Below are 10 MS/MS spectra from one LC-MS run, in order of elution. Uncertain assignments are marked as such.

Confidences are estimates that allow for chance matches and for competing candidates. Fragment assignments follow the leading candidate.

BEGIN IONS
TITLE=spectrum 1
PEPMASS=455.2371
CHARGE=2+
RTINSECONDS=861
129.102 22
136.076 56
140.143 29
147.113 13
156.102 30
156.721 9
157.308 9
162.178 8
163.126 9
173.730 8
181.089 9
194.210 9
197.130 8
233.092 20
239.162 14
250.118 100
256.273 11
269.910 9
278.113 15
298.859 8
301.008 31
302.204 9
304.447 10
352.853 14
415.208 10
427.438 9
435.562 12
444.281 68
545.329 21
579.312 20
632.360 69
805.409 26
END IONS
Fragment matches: [(147.113, "y1 +K"), (444.281, "y3 +PK[+72.0211]"), (545.329, "y4 +T"), (632.360, "y5 +S"), (278.113, "b2 +NY"), (129.102, "y1-H2O"), (250.118, "a2"), (136.076, "immonium Y")]
Putative peptide: NYSTPK[+72.0211]K [90%]

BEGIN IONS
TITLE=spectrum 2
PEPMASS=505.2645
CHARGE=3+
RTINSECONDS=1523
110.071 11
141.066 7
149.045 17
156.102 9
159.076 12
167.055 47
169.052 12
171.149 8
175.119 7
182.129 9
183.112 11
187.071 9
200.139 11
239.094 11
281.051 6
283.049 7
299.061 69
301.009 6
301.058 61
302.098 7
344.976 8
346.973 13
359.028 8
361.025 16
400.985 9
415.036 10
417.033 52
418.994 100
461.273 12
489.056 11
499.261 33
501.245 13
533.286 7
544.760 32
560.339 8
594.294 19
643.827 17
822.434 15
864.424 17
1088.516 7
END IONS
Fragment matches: [(175.119, "y1 +R"), (864.424, "y6"), (501.245, "y7 2+ +H"), (1088.516, "y8 +S"), (544.760, "y8 2+"), (594.294, "y9 2+ +V"), (643.827, "y10 2+ +V"), (200.139, "a2"), (499.261, "p-H2O 3+"), (110.071, "immonium H")]
Putative peptide: QVVVSHDK[+72.0211]NLM[+15.9949]R [80%]

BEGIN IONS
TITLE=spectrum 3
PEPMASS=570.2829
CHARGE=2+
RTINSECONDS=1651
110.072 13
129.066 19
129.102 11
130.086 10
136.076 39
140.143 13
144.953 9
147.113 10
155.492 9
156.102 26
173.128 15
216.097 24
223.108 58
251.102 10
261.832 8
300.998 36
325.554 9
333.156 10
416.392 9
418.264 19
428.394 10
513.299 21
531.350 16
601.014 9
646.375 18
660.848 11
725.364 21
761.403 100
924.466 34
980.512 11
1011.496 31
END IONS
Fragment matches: [(147.113, "y1 +K"), (418.264, "y3 +K[+72.0211]A"), (531.350, "y4 +I"), (646.375, "y5 +D"), (761.403, "y6 +D"), (924.466, "y7 +Y"), (1011.496, "y8 +S"), (129.066, "b2 +GA"), (216.097, "b3 +S"), (129.102, "y1-H2O"), (130.086, "y1-NH3"), (223.108, "int SY-CO"), (251.102, "int SY"), (136.076, "immonium Y")]
Putative peptide: GASYDDIK[+72.0211]AK [90%]

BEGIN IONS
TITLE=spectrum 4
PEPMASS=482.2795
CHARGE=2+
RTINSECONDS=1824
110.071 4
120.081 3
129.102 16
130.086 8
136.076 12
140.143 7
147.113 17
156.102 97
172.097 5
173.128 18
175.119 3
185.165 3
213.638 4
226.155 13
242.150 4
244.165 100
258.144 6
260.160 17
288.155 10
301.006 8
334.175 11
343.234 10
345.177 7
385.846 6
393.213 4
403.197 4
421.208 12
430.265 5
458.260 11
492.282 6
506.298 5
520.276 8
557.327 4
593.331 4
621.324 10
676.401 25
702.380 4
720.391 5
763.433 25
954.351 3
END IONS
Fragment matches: [(147.113, "y1 +K"), (244.165, "y2 +P"), (343.234, "y3 +V"), (506.298, "y4 +Y"), (676.401, "y6 +GL"), (763.433, "y7 +S"), (288.155, "b2 +K[+72.0211]S"), (345.177, "b3 +G"), (458.260, "b4 +L"), (621.324, "b5 +Y"), (720.391, "b6 +V"), (129.102, "y1-H2O"), (130.086, "y1-NH3"), (226.155, "y2-H2O"), (702.380, "b6-H2O"), (173.128, "a1"), (260.160, "a2"), (430.265, "a4"), (593.331, "a5"), (258.144, "int SGL"), (334.175, "int GLY"), (421.208, "int SGLY"), (136.076, "immonium Y")]
Putative peptide: K[+72.0211]SGLYVPK [90%]

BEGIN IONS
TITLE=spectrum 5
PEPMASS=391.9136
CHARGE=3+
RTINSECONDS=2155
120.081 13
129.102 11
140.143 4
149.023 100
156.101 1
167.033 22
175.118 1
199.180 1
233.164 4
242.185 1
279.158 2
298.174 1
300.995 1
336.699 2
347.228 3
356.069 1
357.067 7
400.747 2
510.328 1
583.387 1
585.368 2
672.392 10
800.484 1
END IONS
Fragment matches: [(347.228, "y2 +K[+72.0211]K"), (672.392, "y5 +PID"), (336.699, "y5 2+"), (800.484, "y6 +K"), (400.747, "y6 2+"), (129.102, "y1-H2O"), (233.164, "a2"), (120.081, "immonium F")]
Putative peptide: FIIKPIDK[+72.0211]K [40%]

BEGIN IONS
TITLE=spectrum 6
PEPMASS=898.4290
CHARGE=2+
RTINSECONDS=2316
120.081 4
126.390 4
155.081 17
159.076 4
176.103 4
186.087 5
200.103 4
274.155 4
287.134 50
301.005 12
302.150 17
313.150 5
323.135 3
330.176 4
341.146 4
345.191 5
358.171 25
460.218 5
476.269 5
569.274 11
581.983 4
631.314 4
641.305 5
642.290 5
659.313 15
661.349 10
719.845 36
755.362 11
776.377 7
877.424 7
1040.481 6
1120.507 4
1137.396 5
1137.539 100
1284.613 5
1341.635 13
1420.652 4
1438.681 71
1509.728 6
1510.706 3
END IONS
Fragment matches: [(476.269, "y3 +K[+72.0211]EK"), (661.349, "y5 +AN"), (776.377, "y6 +D"), (877.424, "y7 +T"), (1040.481, "y8 +Y"), (1137.539, "y9 +P"), (569.274, "y9 2+"), (1284.613, "y10 +F"), (1341.635, "y11 +G"), (1438.681, "y12 +P"), (719.845, "y12 2+"), (1509.728, "y13 +A"), (755.362, "y13 2+"), (159.076, "b2 +TG"), (287.134, "b3 +Q"), (358.171, "b4 +A"), (659.313, "b7 +PGF"), (1120.507, "y9-NH3"), (341.146, "b4-NH3"), (641.305, "b7-H2O"), (642.290, "b7-NH3"), (330.176, "a4"), (631.314, "a7"), (155.081, "int PG"), (186.087, "int GQ"), (200.103, "int QA"), (302.150, "int PGF"), (120.081, "immonium F")]
Putative peptide: TGQAPGFPYTDANK[+72.0211]EK [85%]

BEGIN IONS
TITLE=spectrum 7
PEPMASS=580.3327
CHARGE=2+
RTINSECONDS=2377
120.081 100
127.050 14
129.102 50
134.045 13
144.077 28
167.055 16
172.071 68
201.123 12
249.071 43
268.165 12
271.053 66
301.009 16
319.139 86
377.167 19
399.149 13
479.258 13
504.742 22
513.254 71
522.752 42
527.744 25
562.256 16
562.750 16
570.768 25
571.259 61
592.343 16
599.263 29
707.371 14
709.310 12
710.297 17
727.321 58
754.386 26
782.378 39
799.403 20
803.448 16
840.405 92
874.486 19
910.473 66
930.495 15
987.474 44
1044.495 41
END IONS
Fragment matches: [(803.448, "y6"), (874.486, "y7 +A"), (129.102, "y1-H2O"), (268.165, "b3-H2O")]
Putative peptide: VSVAVEDLK[+72.0211]K [40%]

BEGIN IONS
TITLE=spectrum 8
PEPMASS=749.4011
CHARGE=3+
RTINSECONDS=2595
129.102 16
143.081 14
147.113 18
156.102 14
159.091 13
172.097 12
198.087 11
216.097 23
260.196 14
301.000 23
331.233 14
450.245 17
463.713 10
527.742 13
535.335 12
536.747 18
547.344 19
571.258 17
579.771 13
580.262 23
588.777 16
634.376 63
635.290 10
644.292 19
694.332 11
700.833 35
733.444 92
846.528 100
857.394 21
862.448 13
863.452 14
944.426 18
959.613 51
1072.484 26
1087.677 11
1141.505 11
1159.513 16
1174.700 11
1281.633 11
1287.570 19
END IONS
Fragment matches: [(147.113, "y1 +K"), (260.196, "y2 +L"), (331.233, "y3 +A"), (143.081, "b2 +AA"), (450.245, "b5 +AVH"), (694.332, "b7 +PM[+15.9949]"), (857.394, "b8 +Y"), (944.426, "b9 +S"), (1072.484, "b10 +Q"), (536.747, "b10 2+"), (1159.513, "b11 +S"), (580.262, "b11 2+"), (1287.570, "b12 +Q"), (644.292, "b12 2+"), (700.833, "b13 2+ +L"), (129.102, "y1-H2O"), (463.713, "b9-H2O 2+"), (527.742, "b10-H2O 2+"), (1141.505, "b11-H2O"), (571.258, "b11-H2O 2+"), (635.290, "b12-H2O 2+")]
Putative peptide: AAAVHPM[+15.9949]YSQSQLLVSK[+86.0368]ALK as its M+2 isotope [85%]

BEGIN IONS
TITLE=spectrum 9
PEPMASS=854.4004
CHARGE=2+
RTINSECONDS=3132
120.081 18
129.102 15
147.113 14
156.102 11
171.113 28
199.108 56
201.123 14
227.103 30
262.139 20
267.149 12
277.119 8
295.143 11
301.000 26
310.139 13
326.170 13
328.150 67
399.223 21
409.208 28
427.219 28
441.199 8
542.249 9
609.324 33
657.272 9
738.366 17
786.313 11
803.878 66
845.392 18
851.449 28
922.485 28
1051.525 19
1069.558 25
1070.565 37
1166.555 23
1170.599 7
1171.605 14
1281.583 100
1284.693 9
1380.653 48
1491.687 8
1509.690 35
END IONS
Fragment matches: [(147.113, "y1 +K"), (262.139, "y2 +D"), (409.208, "y3 +F"), (609.324, "y4 +K[+72.0211]"), (738.366, "y5 +E"), (851.449, "y6 +L"), (922.485, "y7 +A"), (1051.525, "y8 +E"), (1166.555, "y9 +D"), (1281.583, "y10 +D"), (1380.653, "y11 +V"), (1509.690, "y12 +E"), (803.878, "y13 2+ +P"), (199.108, "b2 +TP"), (328.150, "b3 +E"), (427.219, "b4 +V"), (542.249, "b5 +D"), (657.272, "b6 +D"), (786.313, "b7 +E"), (129.102, "y1-H2O"), (1491.687, "y12-H2O"), (310.139, "b3-H2O"), (171.113, "a2"), (399.223, "a4"), (845.392, "p-H2O 2+"), (227.103, "int PE"), (326.170, "int PEV"), (441.199, "int PEVD"), (120.081, "immonium F")]
Putative peptide: TPEVDDEALEK[+72.0211]FDK [90%]

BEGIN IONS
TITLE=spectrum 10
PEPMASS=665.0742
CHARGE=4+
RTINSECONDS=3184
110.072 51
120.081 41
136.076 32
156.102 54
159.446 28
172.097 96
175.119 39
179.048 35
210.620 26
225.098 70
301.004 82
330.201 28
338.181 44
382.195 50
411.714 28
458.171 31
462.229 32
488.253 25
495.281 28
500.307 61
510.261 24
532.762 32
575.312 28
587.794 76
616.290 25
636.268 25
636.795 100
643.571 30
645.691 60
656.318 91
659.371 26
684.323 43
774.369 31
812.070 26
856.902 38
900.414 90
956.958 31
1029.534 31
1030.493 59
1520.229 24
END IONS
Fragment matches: [(175.119, "y1 +R"), (462.229, "y4 +ESA"), (575.312, "y5 +L"), (684.323, "y12 2+"), (225.098, "b2 +SH"), (338.181, "b3 +L"), (411.714, "y7-H2O 2+"), (110.072, "immonium H"), (120.081, "immonium F")]
Putative peptide: SHLLM[+15.9949]FLSK[+86.0368]EAGHFDQHLESAR as its M+2 isotope [35%]

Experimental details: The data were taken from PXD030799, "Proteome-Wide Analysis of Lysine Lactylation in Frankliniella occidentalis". Organism of origin: Frankliniella sp. BIOUG14947-G11. Experimental condition: material: whole insect; extract: anti-lactyllysine immunoaffinity enrichment. Digestion was done with trypsin. The instrument in this experiment was Q Exactive HF; ions were fragmented by HCD.